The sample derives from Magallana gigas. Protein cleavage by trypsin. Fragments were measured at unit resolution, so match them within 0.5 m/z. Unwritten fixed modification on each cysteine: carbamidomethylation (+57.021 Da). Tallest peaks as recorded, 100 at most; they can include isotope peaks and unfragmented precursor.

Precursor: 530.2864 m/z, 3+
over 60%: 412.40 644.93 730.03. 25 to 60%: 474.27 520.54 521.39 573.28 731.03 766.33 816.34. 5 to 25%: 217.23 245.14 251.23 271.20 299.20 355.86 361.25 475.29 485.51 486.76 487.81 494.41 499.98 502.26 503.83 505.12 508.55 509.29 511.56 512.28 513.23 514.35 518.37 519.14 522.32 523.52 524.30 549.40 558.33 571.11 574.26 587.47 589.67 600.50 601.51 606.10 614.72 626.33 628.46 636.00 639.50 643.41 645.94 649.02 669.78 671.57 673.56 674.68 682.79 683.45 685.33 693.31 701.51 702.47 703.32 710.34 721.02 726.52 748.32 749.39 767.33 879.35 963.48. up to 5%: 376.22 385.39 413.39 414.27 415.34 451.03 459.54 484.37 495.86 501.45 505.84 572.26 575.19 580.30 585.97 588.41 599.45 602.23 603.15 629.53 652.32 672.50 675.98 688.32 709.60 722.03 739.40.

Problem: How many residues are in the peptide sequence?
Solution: Length: 14 residues.

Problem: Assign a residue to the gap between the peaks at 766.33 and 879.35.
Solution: A residue mass of 113.08, that of leucine or isoleucine (L/I), matches the observed gap of 113.02.

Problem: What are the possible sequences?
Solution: {"HSLLEADIHVLGER": "99%"}

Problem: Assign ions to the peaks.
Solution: y3 (361.25); y4 (474.27); y5 (573.28); y6 (710.34); y6++ (355.86); y7++ (412.40); y9++ (505.12); y11++ (626.33); y12++ (682.79); y13++ (726.52); b5 (580.30); b7 (766.33); b8 (879.35); b10++ (558.33); b7-H2O (748.32); y4 isotope (475.29); y5 isotope (574.26); b7-H2O isotope (749.39); b7 isotope (767.33)

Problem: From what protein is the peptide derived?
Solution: Spectrin beta chain (CGI_10013845, K1QFR9), residues 561 to 574 (other genes whose proteins hold it: 1).

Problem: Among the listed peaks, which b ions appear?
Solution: b5, b7, b8 and b10.

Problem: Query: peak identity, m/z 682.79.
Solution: mz=682.79; ion=y12++; description=the last 12 residues (LLEADIHVLGER), charge 2+